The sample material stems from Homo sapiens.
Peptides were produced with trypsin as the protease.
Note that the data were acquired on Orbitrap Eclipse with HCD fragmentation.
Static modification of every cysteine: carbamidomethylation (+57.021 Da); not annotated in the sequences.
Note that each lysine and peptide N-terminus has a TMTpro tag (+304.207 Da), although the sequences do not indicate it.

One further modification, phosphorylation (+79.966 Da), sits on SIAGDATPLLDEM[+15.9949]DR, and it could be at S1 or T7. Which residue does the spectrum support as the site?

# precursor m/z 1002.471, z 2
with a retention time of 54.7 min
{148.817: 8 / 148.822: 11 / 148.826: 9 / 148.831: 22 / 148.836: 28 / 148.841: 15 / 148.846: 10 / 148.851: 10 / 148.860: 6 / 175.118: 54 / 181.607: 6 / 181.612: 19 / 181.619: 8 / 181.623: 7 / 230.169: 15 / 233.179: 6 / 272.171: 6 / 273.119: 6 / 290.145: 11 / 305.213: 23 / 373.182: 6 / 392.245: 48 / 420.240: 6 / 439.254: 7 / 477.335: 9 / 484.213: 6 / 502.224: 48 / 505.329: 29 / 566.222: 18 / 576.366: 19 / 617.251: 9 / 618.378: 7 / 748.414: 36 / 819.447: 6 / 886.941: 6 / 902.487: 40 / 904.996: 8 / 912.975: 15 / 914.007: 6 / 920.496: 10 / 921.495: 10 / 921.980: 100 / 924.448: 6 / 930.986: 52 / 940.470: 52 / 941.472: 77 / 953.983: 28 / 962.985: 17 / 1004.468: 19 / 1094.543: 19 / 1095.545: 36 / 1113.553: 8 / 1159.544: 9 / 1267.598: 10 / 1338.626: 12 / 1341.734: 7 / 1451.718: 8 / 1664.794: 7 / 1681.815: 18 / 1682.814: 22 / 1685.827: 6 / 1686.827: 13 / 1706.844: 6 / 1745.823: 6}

Take b1 at 392.245, b2 at 505.329 and b5 at 748.414: this evidence fits T7 and not S1. Localized to T7: SIAGDAT[+79.9663]PLLDEM[+15.9949]DR.

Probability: 0.99
What each peak is:
mz,ion
175.118,y1
940.470,y8-64
502.224,y4-64
392.245,b1
902.487,b7-98
748.414,b5
505.329,b2
305.213,whole tag
1004.468,y8
576.366,b3
566.222,y4
290.145,y2
617.251,y5-64
477.335,a2
439.254,internal-PLLD
373.182,y3-64
273.119,y2-17
819.447,b6